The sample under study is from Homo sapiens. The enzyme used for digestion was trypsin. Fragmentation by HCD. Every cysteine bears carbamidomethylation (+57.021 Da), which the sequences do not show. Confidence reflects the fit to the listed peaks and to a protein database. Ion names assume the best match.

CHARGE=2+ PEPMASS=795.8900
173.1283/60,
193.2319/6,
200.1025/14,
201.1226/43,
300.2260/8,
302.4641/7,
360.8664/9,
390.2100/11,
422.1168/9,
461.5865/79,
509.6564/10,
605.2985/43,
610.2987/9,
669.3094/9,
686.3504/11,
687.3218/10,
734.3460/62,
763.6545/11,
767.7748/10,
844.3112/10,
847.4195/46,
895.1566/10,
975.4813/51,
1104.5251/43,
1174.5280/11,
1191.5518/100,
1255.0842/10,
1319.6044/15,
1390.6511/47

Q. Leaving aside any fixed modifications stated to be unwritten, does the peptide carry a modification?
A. Yes. To report: deamidation on Q6.

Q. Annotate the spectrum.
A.
a2: 173.1283
int(AQ): 200.1025
b2: 201.1226
y3: 390.2100
y5: 605.2985
y12-NH3²⁺: 687.3218
y6: 734.3460
y7: 847.4195
y8: 975.4813
y9: 1104.5251
y10-NH3: 1174.5280
y10: 1191.5518
y11: 1319.6044
y12: 1390.6511

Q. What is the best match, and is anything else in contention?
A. TVAQSQ[+0.9840]QLETNSQR
Probability correct: 0.98

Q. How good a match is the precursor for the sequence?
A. The theoretical value, m/z 795.8895, yields a relative error of +0.6 ppm.